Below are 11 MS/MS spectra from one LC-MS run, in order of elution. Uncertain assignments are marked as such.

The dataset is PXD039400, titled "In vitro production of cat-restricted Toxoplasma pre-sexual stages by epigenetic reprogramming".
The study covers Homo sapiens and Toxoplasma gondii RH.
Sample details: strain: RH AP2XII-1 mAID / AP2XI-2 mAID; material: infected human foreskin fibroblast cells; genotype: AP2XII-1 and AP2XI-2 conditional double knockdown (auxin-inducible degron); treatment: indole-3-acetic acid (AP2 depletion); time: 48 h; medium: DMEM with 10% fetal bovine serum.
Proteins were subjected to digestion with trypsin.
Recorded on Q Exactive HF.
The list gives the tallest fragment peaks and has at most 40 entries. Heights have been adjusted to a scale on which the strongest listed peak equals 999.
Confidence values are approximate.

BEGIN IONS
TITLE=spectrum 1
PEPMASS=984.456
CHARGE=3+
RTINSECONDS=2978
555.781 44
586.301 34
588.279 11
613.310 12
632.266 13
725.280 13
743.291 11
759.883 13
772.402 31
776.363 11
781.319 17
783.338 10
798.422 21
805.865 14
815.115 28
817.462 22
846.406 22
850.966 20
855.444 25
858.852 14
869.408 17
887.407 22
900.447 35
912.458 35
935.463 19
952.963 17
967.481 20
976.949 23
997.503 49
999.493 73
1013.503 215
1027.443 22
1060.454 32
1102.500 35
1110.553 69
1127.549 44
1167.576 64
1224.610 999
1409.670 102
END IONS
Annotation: none made
Interpretation: unassigned

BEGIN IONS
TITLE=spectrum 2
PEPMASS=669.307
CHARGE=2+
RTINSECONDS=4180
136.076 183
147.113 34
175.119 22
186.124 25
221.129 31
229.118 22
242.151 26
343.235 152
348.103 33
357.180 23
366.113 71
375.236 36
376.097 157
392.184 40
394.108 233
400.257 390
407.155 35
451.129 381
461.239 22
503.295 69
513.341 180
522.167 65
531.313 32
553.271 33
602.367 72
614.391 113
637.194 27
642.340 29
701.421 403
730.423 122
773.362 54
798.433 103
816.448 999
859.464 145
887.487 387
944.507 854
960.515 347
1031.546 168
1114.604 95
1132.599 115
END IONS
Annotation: 147.113 y1 | 343.235 y3 | 400.257 y4 | 513.341 y5 | 614.391 y6 | 701.421 y7 | 816.448 y8 | 887.487 y9 | 944.507 y10 | 394.108 b3 | 451.129 b4 | 522.167 b5 | 637.194 b6 | 798.433 y8-H2O | 376.097 b3-H2O | 366.113 a3 | 407.155 internal-YGAD | 136.076 Y immonium
Interpretation: C[+39.9949]SYGADSTLGPVK [0.70]

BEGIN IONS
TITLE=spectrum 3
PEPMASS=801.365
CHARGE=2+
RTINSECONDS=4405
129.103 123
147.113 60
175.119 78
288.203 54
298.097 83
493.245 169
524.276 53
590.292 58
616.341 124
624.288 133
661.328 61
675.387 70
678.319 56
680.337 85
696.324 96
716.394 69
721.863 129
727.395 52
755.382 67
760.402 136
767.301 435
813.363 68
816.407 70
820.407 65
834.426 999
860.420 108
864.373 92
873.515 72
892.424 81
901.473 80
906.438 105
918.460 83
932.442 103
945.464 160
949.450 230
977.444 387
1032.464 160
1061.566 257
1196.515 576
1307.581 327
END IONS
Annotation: 147.113 y1 | 493.245 y5 | 624.288 y6 | 834.426 y8 | 949.450 y9 | 1196.515 y11 | 767.301 b6 | 977.444 b8 | 129.103 y1-H2O | 816.407 y8-H2O
Interpretation: KFESC[+57.0215]DPLMGSAMK as its M+1 isotope [0.90]
Mods: carbamidomethylation on C5
Cleavages seen: 6 of 13
Taxon: Toxoplasma gondii

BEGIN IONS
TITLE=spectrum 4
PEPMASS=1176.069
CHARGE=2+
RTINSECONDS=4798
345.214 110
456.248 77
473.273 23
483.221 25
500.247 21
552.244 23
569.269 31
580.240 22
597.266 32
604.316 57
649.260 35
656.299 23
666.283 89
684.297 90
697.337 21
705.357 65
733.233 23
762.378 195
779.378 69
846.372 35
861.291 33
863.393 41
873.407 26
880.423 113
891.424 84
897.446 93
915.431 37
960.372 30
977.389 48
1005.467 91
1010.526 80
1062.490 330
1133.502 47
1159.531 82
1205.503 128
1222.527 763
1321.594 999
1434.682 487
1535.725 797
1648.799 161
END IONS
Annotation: 345.214 y3 | 473.273 y4 | 604.316 y5 | 705.357 y6 | 762.378 y7 | 891.424 y8 | 1005.467 y9 | 1062.490 y10 | 1222.527 y11 | 1321.594 y12 | 1434.682 y13 | 1535.725 y14 | 1648.799 y15 | 500.247 b5 | 456.248 y4-NH3 | 873.407 y8-H2O | 1205.503 y11-NH3 | 483.221 b5-NH3 | 597.266 b6-NH3 | 684.297 b7-NH3 | 897.446 b9-H2O | 1010.526 b10-H2O
Interpretation: LNSANNSLTIVC[+57.0215]GNEGTMQPTK as its M+2 isotope [0.99]
Mods: carbamidomethylation on C12
Cleavages seen: 14 of 21
Taxon: Toxoplasma gondii

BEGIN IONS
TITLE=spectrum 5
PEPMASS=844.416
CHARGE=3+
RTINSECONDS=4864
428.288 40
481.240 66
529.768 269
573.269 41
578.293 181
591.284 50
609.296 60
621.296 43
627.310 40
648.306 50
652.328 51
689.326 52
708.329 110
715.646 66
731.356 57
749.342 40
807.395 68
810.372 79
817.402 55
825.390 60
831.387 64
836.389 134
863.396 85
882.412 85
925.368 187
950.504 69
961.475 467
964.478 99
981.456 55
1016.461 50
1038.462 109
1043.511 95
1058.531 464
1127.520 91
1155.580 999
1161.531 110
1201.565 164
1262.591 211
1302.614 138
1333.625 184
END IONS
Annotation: 621.296 y5 | 708.329 y6 | 807.395 y7 | 961.475 y9 | 481.240 y9++ | 1058.531 y10 | 529.768 y10++ | 1155.580 y11 | 578.293 y11++ | 648.306 b7 | 749.342 b8
Interpretation: ASPYASATPGAQTATPPPGVSPSFDR as its M+1 isotope [0.90]
Mods: none
Cleavages seen: 8 of 25
Taxon: Toxoplasma gondii

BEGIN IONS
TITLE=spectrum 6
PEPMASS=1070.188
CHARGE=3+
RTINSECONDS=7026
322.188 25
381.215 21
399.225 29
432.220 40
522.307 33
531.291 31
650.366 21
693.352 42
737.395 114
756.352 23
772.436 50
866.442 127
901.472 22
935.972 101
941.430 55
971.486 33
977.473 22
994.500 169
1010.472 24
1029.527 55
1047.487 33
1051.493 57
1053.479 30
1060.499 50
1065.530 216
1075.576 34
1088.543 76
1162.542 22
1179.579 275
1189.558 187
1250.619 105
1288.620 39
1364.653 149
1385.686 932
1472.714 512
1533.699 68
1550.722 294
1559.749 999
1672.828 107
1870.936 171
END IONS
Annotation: 322.188 y2 | 522.307 y4 | 650.366 y5 | 737.395 y6 | 866.442 y7 | 994.500 y8 | 1065.530 y9 | 1179.579 y10 | 1250.619 y11 | 1364.653 y12 | 1550.722 y14 | 1060.499 y21++ | 399.225 b4 | 1088.543 b10 | 977.473 y8-NH3 | 1162.542 y10-NH3 | 1533.699 y14-NH3 | 1051.493 y21-H2O++ | 381.215 b4-H2O
Interpretation: ELVGVQYGNQPSGTGGIGENANAQESQTVFR as its M+1 isotope [0.90]
Mods: none
Cleavages seen: 13 of 30
Taxon: Toxoplasma gondii

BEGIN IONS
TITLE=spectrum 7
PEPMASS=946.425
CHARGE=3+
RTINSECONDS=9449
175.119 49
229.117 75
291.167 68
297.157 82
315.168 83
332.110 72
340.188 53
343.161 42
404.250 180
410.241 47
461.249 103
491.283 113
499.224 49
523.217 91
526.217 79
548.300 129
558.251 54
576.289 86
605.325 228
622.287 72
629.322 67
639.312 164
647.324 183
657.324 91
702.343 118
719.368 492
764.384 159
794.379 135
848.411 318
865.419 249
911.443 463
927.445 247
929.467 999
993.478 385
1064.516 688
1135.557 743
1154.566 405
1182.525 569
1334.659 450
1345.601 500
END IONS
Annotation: 719.368 y6 | 848.411 y7 | 1135.557 y9 | 297.157 b4 | 410.241 b5 | 1345.601 b22++ | 702.343 y6-NH3
Interpretation: GPAAIEEC[+57.0215]C[+57.0215]N[+0.9840]WFHKRMEELNSEK as its M+1 isotope [0.50]; alternatively GPAAIEEC[+57.0215]C[+57.0215]NWFHKRMEELNSEK as its M+2 isotope [0.10]
Deamidation and a 13C precursor both add about 1 Da.

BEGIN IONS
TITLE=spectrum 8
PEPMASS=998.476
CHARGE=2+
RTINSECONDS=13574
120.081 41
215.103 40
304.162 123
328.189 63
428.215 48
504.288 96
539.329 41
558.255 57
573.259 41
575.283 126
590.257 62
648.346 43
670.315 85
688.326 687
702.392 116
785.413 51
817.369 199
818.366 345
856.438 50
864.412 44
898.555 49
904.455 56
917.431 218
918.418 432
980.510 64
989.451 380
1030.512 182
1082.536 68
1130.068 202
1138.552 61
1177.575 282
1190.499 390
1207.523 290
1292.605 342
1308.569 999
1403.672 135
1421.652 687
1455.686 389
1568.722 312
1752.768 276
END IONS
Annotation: 304.162 y2 | 688.326 y6 | 817.369 y7 | 918.418 y8 | 989.451 y9 | 1207.523 y10 | 1308.569 y11 | 1421.652 y12 | 1568.722 y13 | 215.103 b2 | 428.215 b4 | 575.283 b5 | 573.259 y5-H2O | 670.315 y6-H2O | 1190.499 y10-NH3 | 558.255 b5-NH3 | 120.081 F immonium
Interpretation: DVVNFLTW[+31.9898]ATEPTADER [0.90]
Mods: dioxidation on W8
Cleavages seen: 10 of 16
Taxon: Toxoplasma gondii

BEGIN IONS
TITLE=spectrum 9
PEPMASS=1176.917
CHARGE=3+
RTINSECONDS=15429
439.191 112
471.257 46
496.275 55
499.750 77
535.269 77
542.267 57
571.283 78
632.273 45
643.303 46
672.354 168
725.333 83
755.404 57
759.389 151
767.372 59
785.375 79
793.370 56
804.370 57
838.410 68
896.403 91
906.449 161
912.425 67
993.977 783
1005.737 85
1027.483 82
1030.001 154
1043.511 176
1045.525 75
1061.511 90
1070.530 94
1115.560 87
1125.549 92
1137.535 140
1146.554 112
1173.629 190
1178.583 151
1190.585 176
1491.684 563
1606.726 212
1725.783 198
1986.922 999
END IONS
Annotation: 672.354 y6 | 759.389 y7 | 906.449 y8 | 1043.511 y9 | 1190.585 y10 | 1491.684 y13 | 1606.726 y14 | 1986.922 y18 | 993.977 y18++ | 542.267 b6 | 785.375 b9 | 767.372 b9-H2O | 838.410 b10-H2O | 496.275 internal-PVALD
Interpretation: LAGNADAATAAAAAISGAAPVALDGEDFHFSPEVEAK as its M+3 isotope [0.90]
Mods: none
Cleavages seen: 10 of 36
Taxon: Toxoplasma gondii

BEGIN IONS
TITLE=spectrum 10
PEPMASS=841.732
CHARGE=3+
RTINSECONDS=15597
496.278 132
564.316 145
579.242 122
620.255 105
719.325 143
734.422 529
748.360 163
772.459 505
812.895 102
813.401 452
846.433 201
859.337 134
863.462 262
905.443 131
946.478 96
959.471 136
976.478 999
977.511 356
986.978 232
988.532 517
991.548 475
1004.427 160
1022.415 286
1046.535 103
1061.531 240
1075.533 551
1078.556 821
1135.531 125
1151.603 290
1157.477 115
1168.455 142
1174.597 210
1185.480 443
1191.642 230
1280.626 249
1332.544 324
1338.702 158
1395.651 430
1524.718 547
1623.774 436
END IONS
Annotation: 564.316 y4 | 734.422 y6 | 863.462 y7 | 977.511 y8 | 1078.556 y9 | 1191.642 y10 | 1338.702 y11 | 1022.415 b7 | 1185.480 b8 | 1332.544 b9 | 846.433 y7-NH3 | 1061.531 y9-NH3 | 1168.455 b8-NH3 | 1157.477 a8
Interpretation: FNW[+31.9898]QHNYYFLTNEGIEFLR [0.80]

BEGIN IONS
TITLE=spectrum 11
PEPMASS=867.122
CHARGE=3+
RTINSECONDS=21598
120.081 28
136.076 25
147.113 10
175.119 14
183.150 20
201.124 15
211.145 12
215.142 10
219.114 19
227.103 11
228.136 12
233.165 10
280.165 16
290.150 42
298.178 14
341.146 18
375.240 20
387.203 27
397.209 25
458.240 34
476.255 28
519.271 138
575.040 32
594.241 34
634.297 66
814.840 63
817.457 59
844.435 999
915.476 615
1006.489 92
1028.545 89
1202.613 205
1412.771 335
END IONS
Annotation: 175.119 y1 | 519.271 y4 | 634.297 y5 | 844.435 y7 | 915.476 y8 | 458.240 y8++ | 1028.545 y9 | 1202.613 y11 | 1412.771 y13 | 219.114 b2 | 290.150 b3 | 183.150 internal-PL-CO | 201.124 internal-IS | 211.145 internal-PL | 280.165 internal-PLS-H2O | 298.178 internal-PLS | 397.209 internal-APLD | 120.081 F immonium | 136.076 Y immonium
Interpretation: FAAISVASEFYPLSSLAPLDALC[+57.0215]R as its M+1 isotope [0.90]
Mods: carbamidomethylation on C23
Cleavages seen: 10 of 23
Taxon: Toxoplasma gondii